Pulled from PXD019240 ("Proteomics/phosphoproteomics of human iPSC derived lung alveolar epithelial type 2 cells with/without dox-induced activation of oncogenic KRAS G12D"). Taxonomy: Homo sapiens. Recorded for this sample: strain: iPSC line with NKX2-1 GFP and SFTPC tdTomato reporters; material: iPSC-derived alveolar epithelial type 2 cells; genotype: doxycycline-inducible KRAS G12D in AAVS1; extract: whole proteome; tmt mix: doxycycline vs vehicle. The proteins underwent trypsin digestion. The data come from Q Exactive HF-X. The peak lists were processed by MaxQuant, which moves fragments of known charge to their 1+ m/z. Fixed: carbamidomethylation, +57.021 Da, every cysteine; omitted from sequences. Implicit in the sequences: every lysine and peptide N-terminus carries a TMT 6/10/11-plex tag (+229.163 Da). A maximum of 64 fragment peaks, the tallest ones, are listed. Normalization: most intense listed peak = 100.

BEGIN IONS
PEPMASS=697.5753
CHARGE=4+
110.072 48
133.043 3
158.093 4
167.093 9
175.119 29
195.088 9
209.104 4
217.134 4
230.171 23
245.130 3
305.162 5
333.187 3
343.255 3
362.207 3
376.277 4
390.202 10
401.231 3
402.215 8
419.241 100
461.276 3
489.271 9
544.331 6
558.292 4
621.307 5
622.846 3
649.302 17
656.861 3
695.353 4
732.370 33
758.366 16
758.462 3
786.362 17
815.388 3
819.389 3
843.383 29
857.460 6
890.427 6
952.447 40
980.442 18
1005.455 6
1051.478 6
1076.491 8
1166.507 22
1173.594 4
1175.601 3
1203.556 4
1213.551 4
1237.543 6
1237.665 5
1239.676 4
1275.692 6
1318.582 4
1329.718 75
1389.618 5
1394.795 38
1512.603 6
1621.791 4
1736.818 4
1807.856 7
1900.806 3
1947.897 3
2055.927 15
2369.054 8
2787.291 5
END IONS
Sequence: CVCHGHADACDAKDPTDPFR
Probability: 0.99
PTMs: only the fixed ones | Elemental formula: C110[13C]8H181N33[15N]2O37S3 | Monoisotopic mass: 2786.2729 Da | Precursor error: -0.3 ppm | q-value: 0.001 | From protein: Laminin subunit alpha-5 (LAMA5, O15230) | Protein positions: 300-319 | Taxon: Homo sapiens | Observed mass: 2786.272 Da
Fragment ions: immonium H = 110.072 | immonium C(cam) = 133.043 | y(1)-NH3 = 158.093 | int HG-CO = 167.093 | y(1) = 175.119 | int HG = 195.088 | int HA = 209.104 | int PF-CO = 217.134 | tag ion = 230.171 | int PF = 245.130 | y(2)-NH3 = 305.162 | a(1) = 362.207 | b(1) = 390.202 | y(3)-H2O = 401.231 | y(3) = 419.241 | a(2) = 461.276 | b(2) = 489.271 | int DAK = 544.331 | a(3) = 621.307 | b(3) = 649.302 | y(6) = 732.370 | a(4) = 758.366 | b(4) = 786.362 | a(5) = 815.388 | b(5) = 843.383 | a(6) = 952.447 | b(6) = 980.442 | b(7) = 1051.478 | b(8) = 1166.507 | b(9) = 1237.543 | y(9) = 1275.692 | b(11) = 1512.603 | y(12) = 1621.791 | y(13) = 1736.818 | y(14) = 1807.856 | b(14) = 2055.927 | b(17) = 2369.054 | precursor = 2787.291